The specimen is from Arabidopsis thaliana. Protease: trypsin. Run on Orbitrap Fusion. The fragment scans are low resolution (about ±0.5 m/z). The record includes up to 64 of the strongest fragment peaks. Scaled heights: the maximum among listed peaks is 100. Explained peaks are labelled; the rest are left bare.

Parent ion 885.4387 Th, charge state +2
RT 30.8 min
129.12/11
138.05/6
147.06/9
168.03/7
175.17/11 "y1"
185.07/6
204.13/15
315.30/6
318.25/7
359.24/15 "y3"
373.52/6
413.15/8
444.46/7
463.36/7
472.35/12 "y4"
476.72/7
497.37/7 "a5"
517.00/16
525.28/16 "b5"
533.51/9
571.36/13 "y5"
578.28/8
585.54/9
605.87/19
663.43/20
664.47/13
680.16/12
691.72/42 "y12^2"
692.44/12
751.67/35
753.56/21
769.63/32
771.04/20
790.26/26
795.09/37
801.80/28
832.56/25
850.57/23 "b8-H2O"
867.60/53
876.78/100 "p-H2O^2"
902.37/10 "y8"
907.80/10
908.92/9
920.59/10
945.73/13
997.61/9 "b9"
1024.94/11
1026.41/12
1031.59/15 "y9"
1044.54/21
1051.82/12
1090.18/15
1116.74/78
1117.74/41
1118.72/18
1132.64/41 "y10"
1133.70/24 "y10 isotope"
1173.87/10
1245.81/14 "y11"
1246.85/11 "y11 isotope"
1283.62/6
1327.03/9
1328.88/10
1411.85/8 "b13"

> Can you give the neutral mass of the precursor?
The m/z less the proton mass (1.00728), all multiplied by 2, is 1768.863 Da.

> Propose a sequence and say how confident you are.
* VSNSHLTEESDVLSPR	confident, 99%

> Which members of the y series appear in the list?
y1, y3, y4, y5, y8, y9, y10, y11 and y12.

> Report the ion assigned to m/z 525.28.
Peak m/z 525.28 -> b5: the first 5 residues (VSNSH), charge 1+.